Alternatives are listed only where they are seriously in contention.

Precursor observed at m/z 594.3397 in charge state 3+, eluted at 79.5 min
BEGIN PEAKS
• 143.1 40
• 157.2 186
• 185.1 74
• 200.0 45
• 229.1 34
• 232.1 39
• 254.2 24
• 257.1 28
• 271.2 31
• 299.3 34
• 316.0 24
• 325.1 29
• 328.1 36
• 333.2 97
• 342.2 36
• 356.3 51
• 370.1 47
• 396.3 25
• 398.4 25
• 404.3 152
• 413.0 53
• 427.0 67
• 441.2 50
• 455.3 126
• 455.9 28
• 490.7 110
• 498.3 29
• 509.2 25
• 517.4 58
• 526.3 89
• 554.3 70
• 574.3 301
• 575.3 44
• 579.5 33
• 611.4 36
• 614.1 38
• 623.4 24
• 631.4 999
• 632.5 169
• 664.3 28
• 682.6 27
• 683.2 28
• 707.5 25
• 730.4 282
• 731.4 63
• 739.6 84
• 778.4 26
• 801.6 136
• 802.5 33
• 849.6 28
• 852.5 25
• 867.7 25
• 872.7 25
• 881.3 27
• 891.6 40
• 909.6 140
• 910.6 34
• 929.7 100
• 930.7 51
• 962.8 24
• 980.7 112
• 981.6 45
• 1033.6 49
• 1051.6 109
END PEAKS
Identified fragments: y2 232.1 | y3 333.2 | y4 404.3 | y6 574.3 | y7 631.4 | y8 730.4 | y9 801.6 | y10 872.7 | y11 929.7 | b2 185.1 | b4 299.3 | b6 441.2 | b7 554.3 | b8 611.4 | b9 682.6 | b10 739.6 | b11 852.5 | b11^2 427.0 | b12 909.6 | b12^2 455.3 | b13 980.7 | b13^2 490.7 | b14 1051.6 | b12-H2O 891.6 | a2 or y1-H2O 157.2 | b14^2 or a7 526.3 | y6 isotope 575.3 | y7 isotope 632.5 | y8 isotope 731.4 | y9 isotope 802.5 | b12 isotope 910.6 | y11 isotope 930.7 | b13 isotope 981.6
Assignment: ALGGAALGAGLGAAVGGLATGR [99%]
Modifications: none; Formula: C76H133N25O24; Mass error: +1.0 ppm; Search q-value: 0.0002; Protein match: Glycine zipper domain-containing protein (KEC54_04725, A0AAX3WHR9); Location: 27-48

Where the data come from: Sample from Methylorubrum extorquens PA1. The sample: strain: PA1; material: bacterial cells. Enzymatic digestion was performed using trypsin. Instrument and fragmentation method: Orbitrap Fusion, HCD. Fragment tolerance: 0.5 m/z.